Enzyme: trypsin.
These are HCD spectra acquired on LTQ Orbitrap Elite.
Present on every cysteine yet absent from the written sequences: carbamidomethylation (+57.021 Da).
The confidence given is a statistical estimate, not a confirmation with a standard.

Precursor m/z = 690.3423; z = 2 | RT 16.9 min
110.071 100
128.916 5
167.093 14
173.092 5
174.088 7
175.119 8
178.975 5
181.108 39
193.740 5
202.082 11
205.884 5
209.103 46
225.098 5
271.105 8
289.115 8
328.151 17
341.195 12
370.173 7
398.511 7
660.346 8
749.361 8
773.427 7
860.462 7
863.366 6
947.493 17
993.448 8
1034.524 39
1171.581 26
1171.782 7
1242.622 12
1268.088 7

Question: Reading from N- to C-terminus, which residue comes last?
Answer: Arginine (R)

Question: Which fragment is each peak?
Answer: 110.07 (Imm-H), 175.12 (y_1), 181.11 (a_2), 209.10 (b_2), 225.10 (int HS), 328.15 (b_3-18), 660.35 (y_6), 773.43 (y_7), 860.46 (y_8), 947.49 (y_9), 1034.52 (y_10), 1171.58 (y_11), 1242.62 (y_12)

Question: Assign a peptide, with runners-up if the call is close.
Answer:
#1 HAHSSSLQQAASR - 99%

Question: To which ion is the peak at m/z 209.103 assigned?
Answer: That's b_2 at m/z 209.103, in other words the first 2 residues (HA), charge 1+.